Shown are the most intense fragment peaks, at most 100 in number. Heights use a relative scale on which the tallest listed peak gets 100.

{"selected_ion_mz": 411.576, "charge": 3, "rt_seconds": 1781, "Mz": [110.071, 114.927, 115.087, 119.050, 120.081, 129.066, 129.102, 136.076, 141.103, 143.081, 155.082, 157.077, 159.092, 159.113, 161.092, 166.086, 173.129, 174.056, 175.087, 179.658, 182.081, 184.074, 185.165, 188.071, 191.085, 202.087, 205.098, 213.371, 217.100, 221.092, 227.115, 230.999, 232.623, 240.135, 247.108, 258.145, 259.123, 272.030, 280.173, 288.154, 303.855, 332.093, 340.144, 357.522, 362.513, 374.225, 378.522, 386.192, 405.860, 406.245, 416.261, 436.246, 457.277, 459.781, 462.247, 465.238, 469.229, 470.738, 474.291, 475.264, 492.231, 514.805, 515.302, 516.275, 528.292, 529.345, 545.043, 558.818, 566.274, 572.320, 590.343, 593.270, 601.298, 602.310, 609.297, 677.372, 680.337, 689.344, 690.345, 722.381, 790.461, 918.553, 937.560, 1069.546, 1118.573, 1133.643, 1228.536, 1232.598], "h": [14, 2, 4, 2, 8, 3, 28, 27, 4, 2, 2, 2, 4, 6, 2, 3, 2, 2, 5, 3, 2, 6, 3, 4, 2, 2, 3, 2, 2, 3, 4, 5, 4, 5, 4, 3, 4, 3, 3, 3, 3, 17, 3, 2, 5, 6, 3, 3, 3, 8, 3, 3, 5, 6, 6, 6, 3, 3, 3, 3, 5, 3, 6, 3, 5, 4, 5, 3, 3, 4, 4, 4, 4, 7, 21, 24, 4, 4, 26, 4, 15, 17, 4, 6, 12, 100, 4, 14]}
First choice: VSQKISKTRW, near certain
Modifications: none | Elemental formula: C55H93N17O15 | Intensity explained: 33% | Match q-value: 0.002 | Protein's organism: Homo sapiens | Order taken from the database: S2-Q3, T8-R9
Marked peaks:
y9	1133.643
y5	677.372
y7	918.553
y6	790.461
y8-NH3²⁺	515.302
y7²⁺	459.781
a2	159.113
y3	462.247
int(SQKI)	457.277
y4	590.343
imm W	159.092
y9-NH3²⁺	558.818
y1	205.098

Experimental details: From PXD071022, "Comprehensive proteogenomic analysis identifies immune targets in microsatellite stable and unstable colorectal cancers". This sample is of Homo sapiens origin. Recorded for this sample: material: primary tumor tissue (colon); clinical group: colorectal adenocarcinoma; extract: HLA class I peptides (W6/32 immunoprecipitation). The peptides were analyzed without enzymatic digestion. The mass spectrometer used for acquisition was Orbitrap Ascend.